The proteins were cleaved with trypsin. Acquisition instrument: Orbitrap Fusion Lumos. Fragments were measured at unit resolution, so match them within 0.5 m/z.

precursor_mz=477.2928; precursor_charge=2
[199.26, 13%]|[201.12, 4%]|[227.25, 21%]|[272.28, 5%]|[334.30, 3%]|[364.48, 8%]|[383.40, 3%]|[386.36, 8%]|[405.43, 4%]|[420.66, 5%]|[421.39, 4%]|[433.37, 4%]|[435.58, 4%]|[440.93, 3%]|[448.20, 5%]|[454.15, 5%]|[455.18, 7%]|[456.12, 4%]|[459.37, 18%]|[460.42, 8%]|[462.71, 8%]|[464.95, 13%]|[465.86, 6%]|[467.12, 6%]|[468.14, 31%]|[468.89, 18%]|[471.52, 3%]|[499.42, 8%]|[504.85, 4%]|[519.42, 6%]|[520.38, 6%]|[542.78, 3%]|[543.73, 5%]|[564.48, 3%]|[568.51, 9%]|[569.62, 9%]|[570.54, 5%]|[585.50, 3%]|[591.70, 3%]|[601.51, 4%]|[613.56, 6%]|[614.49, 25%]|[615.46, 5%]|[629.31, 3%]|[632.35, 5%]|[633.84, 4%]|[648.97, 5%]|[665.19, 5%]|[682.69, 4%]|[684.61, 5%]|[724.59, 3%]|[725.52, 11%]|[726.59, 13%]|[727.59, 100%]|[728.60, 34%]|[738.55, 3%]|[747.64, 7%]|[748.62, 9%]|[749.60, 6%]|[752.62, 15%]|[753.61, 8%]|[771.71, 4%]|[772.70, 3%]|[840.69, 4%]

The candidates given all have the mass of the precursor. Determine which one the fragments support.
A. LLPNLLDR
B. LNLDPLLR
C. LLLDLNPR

The answer is C.

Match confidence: 99%
What each peak is:
  272.28 y_2
  386.36 y_3
  499.42 y_4
  614.49 y_5
  727.59 y_6
  840.69 y_7
  227.25 b_2
  568.51 b_5
  199.26 a_2
  468.14 p-18(2+)
  615.46 y_5 13C
  728.60 y_6 13C